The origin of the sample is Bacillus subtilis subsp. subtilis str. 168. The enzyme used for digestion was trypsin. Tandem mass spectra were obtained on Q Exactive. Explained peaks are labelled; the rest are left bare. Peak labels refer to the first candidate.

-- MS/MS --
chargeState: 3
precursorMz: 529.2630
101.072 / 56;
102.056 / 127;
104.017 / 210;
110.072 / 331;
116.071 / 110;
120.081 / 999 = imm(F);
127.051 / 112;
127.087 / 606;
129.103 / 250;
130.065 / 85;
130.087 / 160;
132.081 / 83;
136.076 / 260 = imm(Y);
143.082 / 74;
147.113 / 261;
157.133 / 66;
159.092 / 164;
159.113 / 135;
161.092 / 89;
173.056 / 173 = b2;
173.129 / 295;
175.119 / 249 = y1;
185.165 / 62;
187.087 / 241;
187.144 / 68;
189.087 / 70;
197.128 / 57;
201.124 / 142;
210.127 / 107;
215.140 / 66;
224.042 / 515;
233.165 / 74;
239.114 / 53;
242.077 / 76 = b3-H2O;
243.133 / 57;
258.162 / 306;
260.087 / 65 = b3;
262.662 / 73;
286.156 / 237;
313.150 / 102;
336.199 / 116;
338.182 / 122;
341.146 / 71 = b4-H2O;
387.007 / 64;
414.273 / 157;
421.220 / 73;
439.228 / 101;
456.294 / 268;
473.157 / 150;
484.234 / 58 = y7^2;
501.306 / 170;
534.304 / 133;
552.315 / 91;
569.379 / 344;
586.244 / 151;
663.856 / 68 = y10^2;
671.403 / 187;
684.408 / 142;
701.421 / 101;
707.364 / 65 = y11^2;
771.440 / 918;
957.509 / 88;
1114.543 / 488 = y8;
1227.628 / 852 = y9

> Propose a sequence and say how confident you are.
{"GDSVIFYNFRPDR": "secure, 99%"}